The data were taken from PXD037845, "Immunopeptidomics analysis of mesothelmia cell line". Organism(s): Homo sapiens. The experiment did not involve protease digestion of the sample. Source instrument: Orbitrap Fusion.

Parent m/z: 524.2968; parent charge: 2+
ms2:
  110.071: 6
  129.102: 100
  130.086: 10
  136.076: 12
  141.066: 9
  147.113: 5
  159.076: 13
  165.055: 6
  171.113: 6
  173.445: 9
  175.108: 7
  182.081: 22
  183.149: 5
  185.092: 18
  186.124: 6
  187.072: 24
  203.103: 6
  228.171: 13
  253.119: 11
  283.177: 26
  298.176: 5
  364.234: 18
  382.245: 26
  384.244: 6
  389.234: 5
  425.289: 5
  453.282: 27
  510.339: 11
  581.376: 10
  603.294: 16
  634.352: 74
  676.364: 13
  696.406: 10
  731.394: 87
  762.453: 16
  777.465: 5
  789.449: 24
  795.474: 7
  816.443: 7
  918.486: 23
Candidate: GEVKPGKVAY (prob. 99%)
PTMs: none
Formula: C48H78N12O14
Theoretical neutral mass: 1046.5760 Da
Error: +2.9 ppm
Matched intensity: 39%
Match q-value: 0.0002
Measured neutral mass: 1046.579 Da
Order not shown by the fragments: G1-E2, P5-K7
Identified fragments: y1 +Y 182.081, y2 +A 253.119, y6 634.352, y7 +K 762.453, b2 +GE 187.072, b7 696.406, b8 +V 795.474, b8-H2O 777.465, b8-H2O^2 389.234, a2 159.076, int(KPG) 283.177, int(VKPG) 382.245, int(PGKVA) 453.282, Y immonium 136.076